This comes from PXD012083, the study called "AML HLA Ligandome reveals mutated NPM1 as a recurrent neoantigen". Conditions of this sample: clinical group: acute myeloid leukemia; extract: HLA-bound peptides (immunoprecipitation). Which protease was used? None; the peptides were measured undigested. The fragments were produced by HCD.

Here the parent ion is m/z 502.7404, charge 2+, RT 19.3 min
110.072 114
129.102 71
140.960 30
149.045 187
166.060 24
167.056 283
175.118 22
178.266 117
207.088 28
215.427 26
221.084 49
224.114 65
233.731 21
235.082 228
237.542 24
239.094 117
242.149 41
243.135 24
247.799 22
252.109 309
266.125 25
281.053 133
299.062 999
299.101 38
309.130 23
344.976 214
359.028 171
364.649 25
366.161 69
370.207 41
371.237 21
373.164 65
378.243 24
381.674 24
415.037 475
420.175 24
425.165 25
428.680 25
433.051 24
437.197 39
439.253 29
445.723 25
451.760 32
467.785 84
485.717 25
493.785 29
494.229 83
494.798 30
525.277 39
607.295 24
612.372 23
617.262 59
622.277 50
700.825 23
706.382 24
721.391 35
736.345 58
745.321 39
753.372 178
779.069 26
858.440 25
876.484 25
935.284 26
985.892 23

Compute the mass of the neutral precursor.
Evaluating 2 × (m/z − 1.00728) gives 1003.466 Da.

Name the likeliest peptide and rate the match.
{"NHPMHQQL": "confident, 99%"}

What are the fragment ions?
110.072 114 imm. H
129.102 71 unknown
140.960 30 unknown
149.045 187 unknown
166.060 24 unknown
167.056 283 unknown
175.118 22 unknown
178.266 117 unknown
207.088 28 unknown
215.427 26 unknown
221.084 49 unknown
224.114 65 a(2)+
233.731 21 unknown
235.082 228 b(2)-NH3+
237.542 24 unknown
239.094 117 unknown
242.149 41 y(2)-H2O+
243.135 24 y(2)-NH3+
247.799 22 unknown
252.109 309 b(2)+
266.125 25 unknown
281.053 133 unknown
299.062 999 unknown
299.101 38 unknown
309.130 23 unknown
344.976 214 unknown
359.028 171 unknown
364.649 25 b(6)-NH3++
366.161 69 int(HPM)
370.207 41 y(3)-H2O+
371.237 21 unknown
373.164 65 b(6)++
378.243 24 unknown
381.674 24 unknown
415.037 475 unknown
420.175 24 unknown
425.165 25 unknown
428.680 25 b(7)-NH3++
433.051 24 unknown
437.197 39 b(7)++
439.253 29 unknown
445.723 25 y(7)++
451.760 32 unknown
467.785 84 unknown
485.717 25 unknown
493.785 29 unknown
494.229 83 prec-NH3++
494.798 30 unknown
525.277 39 y(4)+
607.295 24 unknown
612.372 23 unknown
617.262 59 b(5)+
622.277 50 int(PMHQQ)
700.825 23 unknown
706.382 24 unknown
721.391 35 unknown
736.345 58 y(6)-NH3+
745.321 39 b(6)+
753.372 178 y(6)+
779.069 26 unknown
858.440 25 unknown
876.484 25 unknown
935.284 26 unknown
985.892 23 unknown

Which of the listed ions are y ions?
y4, y6 and y7.

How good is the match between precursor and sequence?
Error +0.5 ppm vs. calculated m/z 502.7402.

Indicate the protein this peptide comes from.
Ankyrin repeat and KH domain-containing protein 1 (ANKHD1, Q8IWZ3), residues 2422 to 2429.